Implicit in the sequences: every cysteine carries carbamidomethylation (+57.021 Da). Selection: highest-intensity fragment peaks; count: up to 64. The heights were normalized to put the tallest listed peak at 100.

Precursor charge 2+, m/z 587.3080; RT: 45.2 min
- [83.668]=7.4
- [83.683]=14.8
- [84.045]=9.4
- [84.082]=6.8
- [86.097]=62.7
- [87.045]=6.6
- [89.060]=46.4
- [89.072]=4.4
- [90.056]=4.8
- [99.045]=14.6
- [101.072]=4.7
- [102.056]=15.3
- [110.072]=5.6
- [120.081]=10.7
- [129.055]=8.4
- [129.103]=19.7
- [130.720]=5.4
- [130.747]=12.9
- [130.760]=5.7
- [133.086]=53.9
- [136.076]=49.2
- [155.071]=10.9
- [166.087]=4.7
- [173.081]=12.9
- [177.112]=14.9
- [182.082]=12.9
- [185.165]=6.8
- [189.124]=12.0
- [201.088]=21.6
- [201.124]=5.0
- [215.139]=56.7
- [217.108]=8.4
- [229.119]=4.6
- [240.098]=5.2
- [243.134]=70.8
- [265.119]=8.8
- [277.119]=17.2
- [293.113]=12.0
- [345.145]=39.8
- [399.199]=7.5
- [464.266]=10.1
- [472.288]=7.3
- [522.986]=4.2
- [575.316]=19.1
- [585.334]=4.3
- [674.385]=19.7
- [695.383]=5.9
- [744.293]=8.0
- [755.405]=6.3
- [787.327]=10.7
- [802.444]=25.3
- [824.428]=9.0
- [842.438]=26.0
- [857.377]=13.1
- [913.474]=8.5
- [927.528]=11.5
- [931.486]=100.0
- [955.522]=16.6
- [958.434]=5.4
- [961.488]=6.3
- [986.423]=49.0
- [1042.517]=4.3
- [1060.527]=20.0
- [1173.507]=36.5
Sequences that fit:
- LEEQVRSLEA (0.99)
Calculated monoisotopic mass: 1172.6037 Da
Precursor error: -1.9 ppm
Bonds covered: 9 of 9
From protein: Transcription factor AP-4 (TFAP4, Q01664)
Taxon: Homo sapiens
Measured neutral mass: 1172.601 Da
Residues the ladder does not order: none
Peak annotations:
| m/z | ion |
|---|---|
| 90.056 | y1 +A |
| 575.316 | y5 |
| 674.385 | y6 +V |
| 802.444 | y7 +Q |
| 931.486 | y8 +E |
| 1060.527 | y9 +E |
| 243.134 | b2 +LE |
| 755.405 | b6 |
| 842.438 | b7 +S |
| 955.522 | b8 +L |
| 201.088 | y2-H2O |
| 913.474 | y8-H2O |
| 1042.517 | y9-H2O |
| 824.428 | b7-H2O |
| 215.139 | a2 |
| 927.528 | a8 |
| 201.124 | int. SL |
| 84.045 | imm. E-H2O |
| 86.097 | imm. L/I |
| 101.072 | imm. Q |
| 102.056 | imm. E |

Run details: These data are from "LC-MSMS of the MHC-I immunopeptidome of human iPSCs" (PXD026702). Derived from Homo sapiens. Note that the peptides were measured with no protease digestion. The mass spectrometer was Q Exactive HF.